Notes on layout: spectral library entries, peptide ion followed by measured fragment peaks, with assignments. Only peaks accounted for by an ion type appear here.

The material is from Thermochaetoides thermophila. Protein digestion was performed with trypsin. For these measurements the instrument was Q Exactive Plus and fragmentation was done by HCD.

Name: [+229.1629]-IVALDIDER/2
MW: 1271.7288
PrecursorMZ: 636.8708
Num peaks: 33
102.05 2 Imm-E
112.09 2 Imm-R-NH3
158.09 3 y1-NH3
175.12 21 y1
201.12 1 internal-LD-CO
229.12 2 internal-LD
230.17 29 whole tag
245.08 3 internal-DE
286.15 3 y2-H2O
287.13 3 y2-NH3
304.16 100 y2
315.26 11 a1
343.25 21 b1
402.16 2 y3-NH3
414.33 3 a2
419.19 2 y3
442.32 15 b2
485.36 1 a3
513.36 17 b3
532.27 22 y4
598.45 1 a4
626.44 10 b4
627.86 2 precursor-H2O 2+
628.36 2 precursor-H2O 2+ isotope
647.30 2 y5
741.47 47 b5
760.38 4 y6
831.42 9 y7
854.55 7 b6
930.49 20 y8
969.58 58 b7
1070.62 2 a8
1098.61 4 b8
Est. probability: 99%

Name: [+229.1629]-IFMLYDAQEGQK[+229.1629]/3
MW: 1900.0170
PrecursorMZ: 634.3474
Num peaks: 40
101.07 5 Imm-Q
102.05 5 Imm-E
120.08 7 Imm-F
136.08 44 Imm-Y
159.08 6 internal-DA-CO
186.09 3 internal-GQ
187.07 8 internal-DA
200.10 8 internal-AQ
230.17 21 whole tag
240.10 3 internal-QE-H2O
244.16 3 y2-NH3 2+
258.11 6 internal-QE
279.10 25 internal-YD
315.13 4 internal-DAQ
315.26 3 a1
343.25 10 b1
350.13 3 internal-YDA
376.27 51 y1
392.18 8 internal-LYD
400.73 5 y5-H2O 2+
487.31 9 y2-NH3
490.32 21 b2
504.33 18 y2
544.33 8 y3-NH3
561.35 87 y3
593.37 4 a3
621.36 71 b3
672.39 9 y4-H2O
690.40 49 y4
706.45 6 a4
734.45 100 b4
800.44 3 y5-H2O
801.43 16 y5-NH3
818.46 11 y5
889.49 5 y6
897.51 23 b5
1004.52 3 y7
1012.54 61 b6
1083.57 17 b7
1211.63 3 b8
Est. probability: 99%

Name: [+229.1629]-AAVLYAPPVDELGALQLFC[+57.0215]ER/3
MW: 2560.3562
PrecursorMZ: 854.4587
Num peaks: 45
120.08 3 Imm-F
136.08 11 Imm-Y
169.13 2 internal-PV-CO
175.12 6 y1
197.13 1 internal-PV
230.17 6 whole tag
242.15 4 internal-LQ
245.08 2 internal-DE
294.18 6 internal-PPV
301.21 2 b1
304.16 3 y2
312.16 3 internal-PVD
372.24 4 b2
409.21 21 internal-PPVD
441.20 3 internal-PVDE
443.32 2 a3
447.16 3 y3-NH3
464.19 8 y3
471.31 13 b3
510.25 6 y8-NH3 2+
538.25 23 internal-PPVDE
556.40 2 a4
584.40 34 b4
611.26 11 y4
651.33 5 internal-PPVDEL
719.47 4 a5
724.34 11 y5
747.46 47 b5
790.50 4 a6
818.50 100 b6
835.37 3 y6-NH3
852.40 20 y6
863.43 2 y15-H2O 2+
863.93 2 y15-NH3 2+
872.44 19 y15 2+
965.48 16 y7
1036.52 7 y8
1093.54 37 y9
1111.67 2 b9
1206.63 8 y10
1335.67 5 y11
1355.74 3 b11
1450.70 7 y12
1549.76 2 y13
1646.83 3 y14
Est. probability: 99%

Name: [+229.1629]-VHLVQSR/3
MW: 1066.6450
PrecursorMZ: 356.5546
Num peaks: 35
110.07 53 Imm-H
112.09 3 Imm-R-NH3
158.09 12 y1-NH3
175.12 21 y1
185.16 7 internal-LV-CO
198.09 2 internal-QS-H2O
213.16 1 internal-LV
216.10 2 internal-QS
223.15 2 internal-HL-CO
228.13 7 internal-VQ
230.17 40 whole tag
233.65 18 b2 2+
244.14 1 y2-H2O
245.12 9 y2-NH3
251.15 2 internal-HL
262.15 12 y2
290.19 2 b3 2+
301.24 35 a1
329.24 85 b1
370.21 2 y6 2+
372.20 8 y3-H2O
373.18 13 y3-NH3
390.21 46 y3
438.30 23 a2
466.30 100 b2
471.27 3 y4-H2O
472.25 4 y4-NH3
489.28 62 y4
551.39 2 a3
579.38 9 b3
584.35 1 y5-H2O
585.34 1 y5-NH3
602.36 20 y5
678.45 1 b4
739.42 2 y6
Est. probability: 99%